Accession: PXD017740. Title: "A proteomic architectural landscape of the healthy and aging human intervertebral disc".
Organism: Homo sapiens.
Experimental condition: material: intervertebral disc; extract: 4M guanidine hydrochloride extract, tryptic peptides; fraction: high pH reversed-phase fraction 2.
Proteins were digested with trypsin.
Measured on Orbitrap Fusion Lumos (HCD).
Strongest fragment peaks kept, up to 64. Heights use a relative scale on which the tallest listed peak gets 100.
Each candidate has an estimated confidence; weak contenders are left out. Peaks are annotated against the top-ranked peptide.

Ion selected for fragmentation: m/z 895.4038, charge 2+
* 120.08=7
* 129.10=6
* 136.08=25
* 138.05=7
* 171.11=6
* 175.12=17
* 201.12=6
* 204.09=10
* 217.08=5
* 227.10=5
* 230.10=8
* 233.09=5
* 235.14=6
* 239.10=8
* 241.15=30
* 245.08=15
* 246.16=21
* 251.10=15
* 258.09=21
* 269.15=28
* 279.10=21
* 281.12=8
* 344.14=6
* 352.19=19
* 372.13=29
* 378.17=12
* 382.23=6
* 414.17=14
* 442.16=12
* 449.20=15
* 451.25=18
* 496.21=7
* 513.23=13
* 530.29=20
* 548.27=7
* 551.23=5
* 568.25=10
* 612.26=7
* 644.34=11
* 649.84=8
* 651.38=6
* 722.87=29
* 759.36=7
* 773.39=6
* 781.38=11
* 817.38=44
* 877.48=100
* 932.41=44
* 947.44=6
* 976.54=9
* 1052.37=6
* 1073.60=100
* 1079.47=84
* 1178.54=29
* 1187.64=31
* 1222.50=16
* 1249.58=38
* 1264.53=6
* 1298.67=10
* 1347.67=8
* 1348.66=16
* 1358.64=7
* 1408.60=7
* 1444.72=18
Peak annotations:
175.12	y(1) +R
246.16	y(2) +A
817.38	y(8)
932.41	y(9) +N[Deamidated]
1079.47	y(10) +F
1178.54	y(11) +V
1249.58	y(12) +A
1348.66	y(13) +V
279.10	b(2) +YD
442.16	b(3) +Y
612.26	b(5) +VA
251.10	a(2)
414.17	a(3)
378.17	DYV internal
449.20	DYVA internal
120.08	immonium F
136.08	immonium Y
What it could be:
  YDYVAVFN[Deamidated]GGEVNDAR [0.99]
Molecular formula: C79H112N20O28
Calculated mass: 1788.7955 Da
Intensity explained: 37%
Bonds covered: 9 of 15
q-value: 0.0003
Protein: Procollagen C-endopeptidase enhancer 2 (PCOLCE2, Q9UKZ9)
Position in protein: 210-225
Taxon: Homo sapiens
Measured neutral mass: 1788.793 Da
Stretches of unproven order: Y1-D2, G9-D14